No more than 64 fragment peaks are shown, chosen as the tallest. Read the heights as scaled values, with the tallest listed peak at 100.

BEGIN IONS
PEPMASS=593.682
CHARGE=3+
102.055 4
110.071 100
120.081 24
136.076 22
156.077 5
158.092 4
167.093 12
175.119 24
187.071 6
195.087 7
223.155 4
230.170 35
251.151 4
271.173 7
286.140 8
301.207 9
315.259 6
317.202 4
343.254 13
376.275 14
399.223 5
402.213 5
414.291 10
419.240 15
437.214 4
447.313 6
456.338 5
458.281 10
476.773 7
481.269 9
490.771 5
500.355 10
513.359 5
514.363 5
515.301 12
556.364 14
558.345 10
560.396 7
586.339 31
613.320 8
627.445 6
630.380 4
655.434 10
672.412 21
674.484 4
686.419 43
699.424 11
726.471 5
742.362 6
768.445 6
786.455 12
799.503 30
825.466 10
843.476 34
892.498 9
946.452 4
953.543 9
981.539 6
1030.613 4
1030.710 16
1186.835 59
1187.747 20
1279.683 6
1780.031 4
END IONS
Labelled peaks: 175.119 = y_1+ | 500.355 = y_4+ | 686.419 = y_6+ | 799.503 = y_7+ | 343.254 = b_1+ | 458.281 = b_2+ | 515.301 = b_3+ | 586.339 = b_4+ | 699.424 = b_5+ | 786.455 = b_6+ | 843.476 = b_7+ | 490.771 = b_8++ | 1279.683 = b_11+ | 158.092 = y_1-NH3+ | 271.173 = y_2-NH3+ | 768.445 = b_6-H2O+ | 825.466 = b_7-H2O+ | 315.259 = a_1+ | 558.345 = a_4+ | 167.093 = internal GH-CO | 187.071 = internal GE | 195.087 = internal GH | 223.155 = internal HL-CO | 251.151 = internal HL | 286.140 = internal GEV | 399.223 = internal LGEV | 437.214 = internal HLGE | 102.055 = E immonium | 110.071 = H immonium | 230.170 = intact tag
Peptide call: (tmt)-IDGALSGHLGEVLIR (prob. 0.99)
Modified residues: a TMT 6/10/11-plex tag on the N-terminus; Molecular formula: C76[13C]4H136N21[15N]O23; Theoretical neutral mass: 1778.0253 Da; Intensity explained: 57%; Backbone bonds with an ion: 11 of 14; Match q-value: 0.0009; Organism: Homo sapiens; Residues the ladder does not order: G10-E11, V12-I14

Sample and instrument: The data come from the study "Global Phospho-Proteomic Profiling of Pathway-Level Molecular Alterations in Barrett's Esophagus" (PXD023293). Sample from Homo sapiens. Sample details: material: esophageal biopsy; multiplexed: Barrett's esophagus, paired adjacent normal and non-Barrett's control biopsies. Peptides were generated by digestion with trypsin. Instrument: Q Exactive HF-X. These are deconvoluted peaks, so an ion of higher charge, the precursor included, can appear at its 1+ m/z.